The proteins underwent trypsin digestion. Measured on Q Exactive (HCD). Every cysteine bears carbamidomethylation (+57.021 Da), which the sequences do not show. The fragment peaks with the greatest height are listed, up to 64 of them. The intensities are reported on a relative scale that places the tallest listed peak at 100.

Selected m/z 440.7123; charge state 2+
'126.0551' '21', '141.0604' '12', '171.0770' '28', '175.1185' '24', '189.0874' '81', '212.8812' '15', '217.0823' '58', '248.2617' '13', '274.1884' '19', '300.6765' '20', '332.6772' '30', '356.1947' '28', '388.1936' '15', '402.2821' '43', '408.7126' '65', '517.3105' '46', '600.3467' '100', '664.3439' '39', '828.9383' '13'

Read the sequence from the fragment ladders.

With a charge of 2+, the precursor at m/z 440.7123 amounts to 879.410 Da as a neutral molecule.

The y series goes from the C-terminus, and its starting value is water plus a proton (19.018):
y1 175.1185: +156.1007 = R
y2 274.1884: +99.0699 = V
y3 402.2821: +128.0937 = K
y4 517.3105: +115.0284 = D
y5 664.3439: +147.0334 = M(+15.99)
From: last y ion; to: whole peptide (MH+); difference: 216.07 = a gap that may be D + T, or E + S (this step gives no order)

Reading, N- to C-terminus: (216.07 Da)M[+15.9949]DKVR (unresolved stretches are given as masses).

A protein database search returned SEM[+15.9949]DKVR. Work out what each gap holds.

216.07 = SE (calculated 216.075)
Peptide mass: 879.412 Da (calculated).

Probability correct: 99%
Identified fragments:
175.12	y1
274.19	y2
402.28	y3
517.31	y4
664.34	y5
332.68	y5^2+
217.08	b2
600.35	y5-CH4SO
300.68	y5-CH4SO^2+
388.19	y6-H2O^2+
189.09	a2
408.71	prec-CH4SO^2+